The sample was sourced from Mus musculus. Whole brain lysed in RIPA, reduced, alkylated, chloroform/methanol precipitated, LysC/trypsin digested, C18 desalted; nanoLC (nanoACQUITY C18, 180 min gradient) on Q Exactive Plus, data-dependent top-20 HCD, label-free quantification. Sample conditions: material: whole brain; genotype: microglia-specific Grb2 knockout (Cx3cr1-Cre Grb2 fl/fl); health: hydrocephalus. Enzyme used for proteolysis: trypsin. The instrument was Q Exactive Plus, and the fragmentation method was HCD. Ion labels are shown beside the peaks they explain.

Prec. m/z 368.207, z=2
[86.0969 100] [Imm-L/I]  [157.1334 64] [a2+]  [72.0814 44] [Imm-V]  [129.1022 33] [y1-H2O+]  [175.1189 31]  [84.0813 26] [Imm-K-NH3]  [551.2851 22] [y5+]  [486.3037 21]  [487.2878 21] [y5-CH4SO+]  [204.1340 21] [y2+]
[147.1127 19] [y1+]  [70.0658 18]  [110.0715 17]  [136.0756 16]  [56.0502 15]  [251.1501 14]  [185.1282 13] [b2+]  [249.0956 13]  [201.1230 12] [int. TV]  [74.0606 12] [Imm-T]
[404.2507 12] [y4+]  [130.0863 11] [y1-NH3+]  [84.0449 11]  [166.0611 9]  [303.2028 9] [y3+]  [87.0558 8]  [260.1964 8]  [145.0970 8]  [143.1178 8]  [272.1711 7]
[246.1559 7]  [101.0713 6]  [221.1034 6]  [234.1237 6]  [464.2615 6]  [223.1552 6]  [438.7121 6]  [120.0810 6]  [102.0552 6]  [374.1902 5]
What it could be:
1. ALM(+15.99)TVGK	confident, 99%
Modifications: oxidation on M3; Calculated monoisotopic mass: 734.3997 Da; Intensity explained: 61%; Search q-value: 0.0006; From protein: Asparagine--tRNA ligase, cytoplasmic (Nars1, Q8BP47); Position in protein: 43-49; Precursor neutral mass: 734.399 Da; Order taken from the database: A1-L2